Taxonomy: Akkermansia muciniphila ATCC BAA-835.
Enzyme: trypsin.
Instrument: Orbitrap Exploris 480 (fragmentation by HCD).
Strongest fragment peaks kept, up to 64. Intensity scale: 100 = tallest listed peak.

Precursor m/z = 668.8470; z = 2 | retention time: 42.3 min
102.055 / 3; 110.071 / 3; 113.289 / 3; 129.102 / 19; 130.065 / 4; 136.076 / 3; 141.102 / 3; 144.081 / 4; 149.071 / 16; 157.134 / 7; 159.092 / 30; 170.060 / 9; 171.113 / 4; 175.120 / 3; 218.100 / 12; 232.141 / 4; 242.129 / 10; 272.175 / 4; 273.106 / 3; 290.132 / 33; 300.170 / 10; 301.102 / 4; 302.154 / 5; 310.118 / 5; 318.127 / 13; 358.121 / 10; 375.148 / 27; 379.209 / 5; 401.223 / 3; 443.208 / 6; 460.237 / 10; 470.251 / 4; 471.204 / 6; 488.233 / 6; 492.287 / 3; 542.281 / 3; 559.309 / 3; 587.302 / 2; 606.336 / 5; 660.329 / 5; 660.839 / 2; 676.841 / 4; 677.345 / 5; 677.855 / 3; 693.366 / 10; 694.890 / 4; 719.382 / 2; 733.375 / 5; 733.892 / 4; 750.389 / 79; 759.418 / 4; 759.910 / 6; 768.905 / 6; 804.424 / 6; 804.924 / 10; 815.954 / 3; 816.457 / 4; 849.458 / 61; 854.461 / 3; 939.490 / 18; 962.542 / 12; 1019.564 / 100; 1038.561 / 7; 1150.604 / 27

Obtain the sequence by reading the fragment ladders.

Precursor (2+) at m/z 668.8470: neutral mass 1335.679 Da.

y-ion series, C-terminus onward, starting at 19.018 (water plus a proton):
y1 175.120: +156.102 = R
y2 232.141: +57.021 = G
y3 379.209: +147.068 = F
y5 606.336: +227.127 = possibly A + R, or L/I + N, or Q + V (order not shown)
y6 693.366: +87.030 = S
y7 750.389: +57.023 = G
y8 849.458: +99.069 = V
y9 962.542: +113.084 = L/I
y10 1019.564: +57.022 = G
y11 1150.604: +131.040 = M
How far from the last y ion to MH+? 186.08 = W

b ladder from the N-terminus, baseline proton = 1.007:
b2 318.127: +317.120 = possibly M + W (order not shown)
b3 375.148: +57.021 = G
b4 488.233: +113.085 = L/I
b5 587.302: +99.069 = V

These steps get as far as WMGLVGS<227.127>FGR, leaving the gaps open. L = Leu or Ile.

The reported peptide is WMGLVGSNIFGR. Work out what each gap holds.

Gap 227.127 -> NI (227.127)
The peptide's calculated mass is 1335.676 Da.

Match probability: 0.99
What each peak is: 175.120 = y1+, 232.141 = y2+, 379.209 = y3+, 606.336 = y5+, 693.366 = y6+, 750.389 = y7+, 849.458 = y8+, 962.542 = y9+, 1019.564 = y10+, 1150.604 = y11+, 318.127 = b2+, 375.148 = b3+, 488.233 = b4+, 587.302 = b5+, 290.132 = a2+, 460.237 = a4+, 559.309 = a5+, 660.329 = p-NH3++, 171.113 = int. GL, 302.154 = int. MGL, 401.223 = int. MGLV, 159.092 = W immonium